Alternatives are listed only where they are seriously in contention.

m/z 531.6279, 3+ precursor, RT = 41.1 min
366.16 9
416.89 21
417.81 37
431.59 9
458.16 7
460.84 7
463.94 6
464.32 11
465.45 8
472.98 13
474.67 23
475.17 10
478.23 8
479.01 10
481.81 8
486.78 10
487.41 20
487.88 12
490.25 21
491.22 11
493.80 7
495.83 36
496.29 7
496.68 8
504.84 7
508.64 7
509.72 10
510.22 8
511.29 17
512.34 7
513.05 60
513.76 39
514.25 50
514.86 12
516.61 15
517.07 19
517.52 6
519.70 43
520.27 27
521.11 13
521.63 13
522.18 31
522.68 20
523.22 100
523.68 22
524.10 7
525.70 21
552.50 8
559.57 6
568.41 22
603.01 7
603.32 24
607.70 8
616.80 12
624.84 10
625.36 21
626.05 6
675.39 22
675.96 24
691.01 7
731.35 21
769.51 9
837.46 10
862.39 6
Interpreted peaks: 490.25 y5 | 603.32 y6 +L | 731.35 y7 +Q | 624.84 y11 2+ | 675.39 y12 2+ +T | 513.05 y14 3+ +GE | 458.16 b5 | 862.39 b8 +KYL | 495.83 b9 2+ +Q | 552.50 b10 2+ +L | 366.16 y7 2+ or b7-H2O 2+ | 568.41 y10 2+ or b6-H2O
Best hit: GGETIKYLQLQSGAK (confidence 0.99)
Modifications: none
Molecular formula: C70H117N19O23
Theoretical neutral mass: 1591.8570 Da
Share of listed intensity explained: 22%
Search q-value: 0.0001
Neutral mass: 1591.862 Da

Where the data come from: organism=Arabidopsis thaliana. Conditions of this sample: strain: Col-0; material: seedlings; time: 12 days growth; extract: Strep-Tactin affinity purification of TST-AGO1 complexes. Peptides were produced with trypsin as the protease. Instrument and fragmentation method: Orbitrap Fusion, CID. Fragments were measured at unit resolution, so match them within 0.5 m/z.